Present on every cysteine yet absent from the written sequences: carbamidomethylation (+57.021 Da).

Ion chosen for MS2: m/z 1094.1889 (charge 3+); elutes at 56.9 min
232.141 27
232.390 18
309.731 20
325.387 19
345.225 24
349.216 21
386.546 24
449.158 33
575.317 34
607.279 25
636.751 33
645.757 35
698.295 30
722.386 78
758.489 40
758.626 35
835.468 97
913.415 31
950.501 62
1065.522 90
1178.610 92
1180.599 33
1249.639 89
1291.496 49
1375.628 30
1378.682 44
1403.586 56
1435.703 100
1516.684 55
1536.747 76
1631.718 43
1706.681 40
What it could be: {"AEVSDDRGEDDTILDLTGEALDDIFTELGR": "confident, 99%"}
PTMs: none
Monoisotopic mass: 3279.5267 Da
Intensity explained: 70%
Backbone bonds with an ion: 16 of 29
Order not shown by the fragments: A1-T12, T26-E27, G29-R30
Annotation:
  232.141 y2
  345.225 y3
  575.317 y5
  722.386 y6
  835.468 y7
  950.501 y8
  1065.522 y9
  1178.610 y10
  1249.639 y11
  1378.682 y12
  1435.703 y13
  1536.747 y14
  645.757 b12++
  1403.586 b13
  1516.684 b14
  1631.718 b15
  636.751 b12-H2O++

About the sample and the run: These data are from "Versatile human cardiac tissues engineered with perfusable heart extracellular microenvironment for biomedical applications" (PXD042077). Biological source: Sus scrofa domesticus. Recorded for this sample: material: decellularized heart extracellular matrix hydrogel. Peptides were produced with trypsin as the protease. Run on Q Exactive HF, fragmented with HCD.